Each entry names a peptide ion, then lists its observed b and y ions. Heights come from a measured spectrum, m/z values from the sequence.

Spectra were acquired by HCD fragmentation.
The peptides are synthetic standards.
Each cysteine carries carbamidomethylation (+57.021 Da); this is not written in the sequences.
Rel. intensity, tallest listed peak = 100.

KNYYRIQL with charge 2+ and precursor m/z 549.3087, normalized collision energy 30
• 132.102 → 4.6 (y1)
• 243.145 → 5.2 (b2)
• 260.160 → 2.9 (y2)
• 363.190 → 1.3 (b5^2)
• 406.208 → 2.8 (b3)
• 419.732 → 1.7 (b6^2)
• 428.240 → 3.5 (y6^2)
• 483.761 → 11.4 (b7^2)
• 529.346 → 5.4 (y4)
• 692.409 → 21.9 (y5)
• 725.373 → 5.1 (b5)
• 838.457 → 5.7 (b6)
• 855.472 → 57.9 (y6)
• 966.516 → 1.4 (b7)
• 969.515 → 100.0 (y7)

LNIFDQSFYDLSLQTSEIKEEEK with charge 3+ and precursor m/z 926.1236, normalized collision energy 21
• 228.134 → 97.9 (b2)
• 276.155 → 5.7 (y2)
• 341.218 → 49.0 (b3)
• 488.287 → 14.4 (b4)
• 603.314 → 8.3 (b5)
• 731.372 → 6.3 (b6)
• 818.404 → 7.0 (b7)
• 824.917 → 6.4 (y14^2)
• 906.449 → 16.1 (y15^2)
• 979.983 → 19.3 (y16^2)
• 1023.499 → 40.6 (y17^2)
• 1087.529 → 26.1 (y18^2)
• 1145.042 → 66.0 (y19^2)
• 1218.576 → 100.0 (y20^2)
• 1275.118 → 46.5 (y21^2)

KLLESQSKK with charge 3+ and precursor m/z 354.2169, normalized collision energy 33
• 147.113 → 100.0 (y1)
• 242.186 → 22.7 (b2)
• 275.208 → 41.0 (y2)
• 355.270 → 38.1 (b3)
• 362.240 → 76.6 (y3)
• 410.232 → 6.9 (y7^2)
• 484.313 → 15.3 (b4)
• 490.298 → 14.6 (y4)
• 571.345 → 12.0 (b5)
• 577.330 → 86.4 (y5)
• 706.373 → 69.4 (y6)
• 819.457 → 23.0 (y7)

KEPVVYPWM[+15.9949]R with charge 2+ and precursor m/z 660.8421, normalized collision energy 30
• 175.119 → 7.0 (y1)
• 258.145 → 25.4 (b2)
• 322.154 → 2.0 (y2)
• 355.198 → 2.6 (b3)
• 384.679 → 3.3 (y5^2)
• 407.229 → 10.5 (b7^2)
• 454.266 → 7.0 (b4)
• 500.269 → 21.9 (b8^2)
• 508.234 → 2.4 (y3)
• 532.273 → 87.3 (y8^2)
• 553.334 → 9.4 (b5)
• 596.795 → 2.3 (y9^2)
• 605.286 → 71.1 (y4)
• 716.398 → 4.7 (b6)
• 768.350 → 71.8 (y5)
• 867.418 → 73.6 (y6)
• 966.487 → 15.8 (y7)
• 999.530 → 85.5 (b8)
• 1063.539 → 100.0 (y8)
• 1192.582 → 9.3 (y9)

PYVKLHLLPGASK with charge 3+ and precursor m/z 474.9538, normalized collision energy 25
• 147.113 → 17.2 (y1)
• 230.132 → 11.4 (y5^2)
• 234.145 → 5.9 (y2)
• 261.123 → 30.3 (b2)
• 305.182 → 2.1 (y3)
• 360.192 → 6.9 (b3)
• 362.203 → 5.5 (y4)
• 369.719 → 19.5 (b6^2)
• 411.745 → 9.7 (y8^2)
• 426.261 → 40.7 (b7^2)
• 459.256 → 93.4 (y5)
• 468.287 → 5.7 (y9^2)
• 482.803 → 64.4 (b8^2)
• 532.335 → 12.0 (y10^2)
• 559.840 → 3.2 (b10^2)
• 572.340 → 27.4 (y6)
• 581.869 → 89.6 (y11^2)
• 595.358 → 8.6 (b11^2)
• 638.874 → 6.5 (b12^2)
• 663.401 → 100.0 (y12^2)
• 685.424 → 17.5 (y7)
• 738.430 → 3.8 (b6)
• 822.483 → 7.0 (y8)
• 851.514 → 4.1 (b7)
• 935.567 → 3.0 (y9)
• 964.598 → 7.5 (b8)

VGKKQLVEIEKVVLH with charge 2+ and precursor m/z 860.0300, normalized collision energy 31
• 156.077 → 100.0 (y1)
• 269.161 → 33.9 (y2)
• 285.192 → 9.3 (b3)
• 368.229 → 13.0 (y3)
• 413.287 → 13.2 (b4)
• 467.298 → 10.2 (y4)
• 541.346 → 16.8 (b5)
• 595.393 → 5.7 (y5)
• 626.885 → 6.5 (b11^2)
• 654.430 → 16.7 (b6)
• 676.419 → 7.6 (b12^2)
• 725.953 → 6.8 (b13^2)
• 753.498 → 11.1 (b7)

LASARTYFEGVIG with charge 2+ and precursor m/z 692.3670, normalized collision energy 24
• 185.128 → 5.4 (b2)
• 189.123 → 60.2 (y2)
• 272.160 → 0.5 (b3)
• 288.192 → 1.4 (y3)
• 345.213 → 1.9 (y4)
• 455.743 → 1.2 (b8^2)
• 474.256 → 1.5 (y5)
• 499.299 → 2.1 (b5)
• 520.264 → 3.7 (b9^2)
• 548.775 → 50.2 (b10^2)
• 598.309 → 50.3 (b11^2)
• 600.346 → 1.0 (b6)
• 621.324 → 0.9 (y6)
• 654.851 → 10.4 (b12^2)
• 763.410 → 4.6 (b7)
• 910.478 → 6.9 (b8)
• 1039.521 → 9.6 (b9)
• 1041.536 → 0.7 (y9)
• 1096.542 → 43.1 (b10)
• 1112.573 → 0.5 (y10)
• 1195.611 → 100.0 (b11)
• 1199.605 → 2.5 (y11)

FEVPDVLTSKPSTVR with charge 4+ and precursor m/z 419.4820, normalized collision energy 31
• 175.119 → 17.7 (y1)
• 277.118 → 59.0 (b2)
• 280.164 → 17.4 (y5^2)
• 344.211 → 6.8 (y6^2)
• 375.235 → 2.1 (y3)
• 376.187 → 18.6 (b3)
• 387.727 → 2.3 (y7^2)
• 438.251 → 10.5 (y8^2)
• 462.267 → 8.1 (y4)
• 473.239 → 2.0 (b4)
• 494.793 → 2.4 (y9^2)
• 559.320 → 100.0 (y5)
• 588.266 → 7.5 (b5)
• 687.415 → 3.0 (y6)
• 774.447 → 3.7 (y7)